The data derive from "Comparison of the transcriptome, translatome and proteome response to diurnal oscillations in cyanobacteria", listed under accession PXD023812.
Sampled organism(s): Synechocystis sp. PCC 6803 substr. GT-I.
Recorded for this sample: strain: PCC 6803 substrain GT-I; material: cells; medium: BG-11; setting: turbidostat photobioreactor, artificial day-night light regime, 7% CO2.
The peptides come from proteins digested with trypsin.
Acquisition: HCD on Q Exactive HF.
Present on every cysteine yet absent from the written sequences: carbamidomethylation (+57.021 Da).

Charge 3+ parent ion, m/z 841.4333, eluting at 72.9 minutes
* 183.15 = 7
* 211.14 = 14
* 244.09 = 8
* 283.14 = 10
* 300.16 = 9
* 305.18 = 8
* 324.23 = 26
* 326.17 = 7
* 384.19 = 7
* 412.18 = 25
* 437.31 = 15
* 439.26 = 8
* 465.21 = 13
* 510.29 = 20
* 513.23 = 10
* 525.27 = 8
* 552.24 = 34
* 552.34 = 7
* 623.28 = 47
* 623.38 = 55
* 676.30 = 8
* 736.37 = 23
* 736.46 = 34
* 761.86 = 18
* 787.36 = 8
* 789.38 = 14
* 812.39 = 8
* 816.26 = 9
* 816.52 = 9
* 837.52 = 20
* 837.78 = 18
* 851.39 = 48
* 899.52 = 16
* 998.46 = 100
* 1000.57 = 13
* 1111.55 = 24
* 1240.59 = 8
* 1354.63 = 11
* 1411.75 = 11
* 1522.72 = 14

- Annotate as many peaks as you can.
  183.15 int(PL-CO)
211.14 int(PL)
244.09 int(NE)
283.14 int(PAN)
300.16 b3+
305.18 y3+
324.23 int(PLL)
326.17 int(DPL)
384.19 int(TPAN)
412.18 int(PANE)
437.31 int(PLLI)
439.26 int(DPLL)
465.21 y4+
510.29 b5+
525.27 int(PANEI)
552.24 y5+
623.28 y6+
623.38 b6+
736.37 y7+
736.46 b7+
761.86 y14++
812.39 y15++
851.39 y8+
899.52 b8+
998.46 y9+
1000.57 b9+
1111.55 y10+
1240.59 y11+
1354.63 y12+
1411.75 b13+
1522.72 y14+

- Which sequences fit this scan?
  1. LADPLLIYTPANEIFDIASCSAK 0.99

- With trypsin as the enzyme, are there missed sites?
  Missed sites: 0.

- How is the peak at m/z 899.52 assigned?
  The identity of the m/z 899.52 peak is b8+: the first 8 residues (LADPLLIY), charge 1+.

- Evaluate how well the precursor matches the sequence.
  Calculation gives m/z 841.4331, hence an error of +0.3 ppm.